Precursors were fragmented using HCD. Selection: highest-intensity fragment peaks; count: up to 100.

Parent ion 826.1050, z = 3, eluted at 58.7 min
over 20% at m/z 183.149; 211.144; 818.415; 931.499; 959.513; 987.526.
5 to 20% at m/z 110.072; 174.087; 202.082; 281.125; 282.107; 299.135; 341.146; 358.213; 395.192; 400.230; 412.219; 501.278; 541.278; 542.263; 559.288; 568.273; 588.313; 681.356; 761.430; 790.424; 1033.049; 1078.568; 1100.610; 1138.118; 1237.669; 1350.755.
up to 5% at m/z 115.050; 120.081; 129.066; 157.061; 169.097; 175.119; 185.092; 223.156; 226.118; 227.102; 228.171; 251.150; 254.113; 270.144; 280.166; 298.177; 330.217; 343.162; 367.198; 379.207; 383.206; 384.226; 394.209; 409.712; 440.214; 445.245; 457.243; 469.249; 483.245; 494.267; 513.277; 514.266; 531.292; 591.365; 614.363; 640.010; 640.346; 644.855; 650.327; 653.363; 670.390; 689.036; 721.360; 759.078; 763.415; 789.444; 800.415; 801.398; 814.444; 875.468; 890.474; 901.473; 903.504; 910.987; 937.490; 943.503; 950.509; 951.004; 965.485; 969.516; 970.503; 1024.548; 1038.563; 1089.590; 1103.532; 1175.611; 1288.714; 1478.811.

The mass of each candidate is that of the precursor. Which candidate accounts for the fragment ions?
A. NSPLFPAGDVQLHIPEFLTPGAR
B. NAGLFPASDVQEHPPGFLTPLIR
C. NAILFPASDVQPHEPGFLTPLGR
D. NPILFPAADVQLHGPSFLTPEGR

A, namely NSPLFPAGDVQLHIPEFLTPGAR. Count of matched b and y ions: 23 for A, 2 for B, 5 for C and 4 for D.

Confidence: 99%
Annotated peaks: 110.072 = Imm-H; 120.081 = Imm-F; 129.066 = int AG; 169.097 = int PA; 174.087 = a2; 175.119 = y1; 183.149 = int PL-CO; 185.092 = int SP; 202.082 = b2; 211.144 = int PL; 223.156 = int LH-CO; 226.118 = int PAG; 227.102 = int PE; 251.150 = int LH; 280.166 = int SPL-H2O; 281.125 = b3-H2O; 282.107 = b3-NH3; 298.177 = int SPL; 299.135 = b3; 341.146 = int PAGD; 343.162 = int DVQ; 358.213 = int PLF; 379.207 = int QLH; 383.206 = y4-NH3; 384.226 = a4; 394.209 = b4-H2O; 395.192 = b4-NH3; 400.230 = y4; 412.219 = b4; 440.214 = int PAGDV; 445.245 = int SPLF; 494.267 = y9++; 501.278 = y5; 531.292 = a5; 541.278 = b5-H2O; 542.263 = b5-NH3; 559.288 = b5; 568.273 = int PAGDVQ; 614.363 = y6; 759.078 = y21+++; 761.430 = y7; 789.444 = y14++; 875.468 = y16++; 890.474 = y8; 910.987 = y17++; 950.509 = y18-H2O++; 951.004 = y18-NH3++; 959.513 = y18++; 969.516 = y9-H2O; 970.503 = y9-NH3; 987.526 = y9; 1033.049 = y19++; 1078.568 = b20-H2O++; 1089.590 = y20++; 1100.610 = y10; 1138.118 = y21++; 1237.669 = y11; 1350.755 = y12; 1478.811 = y13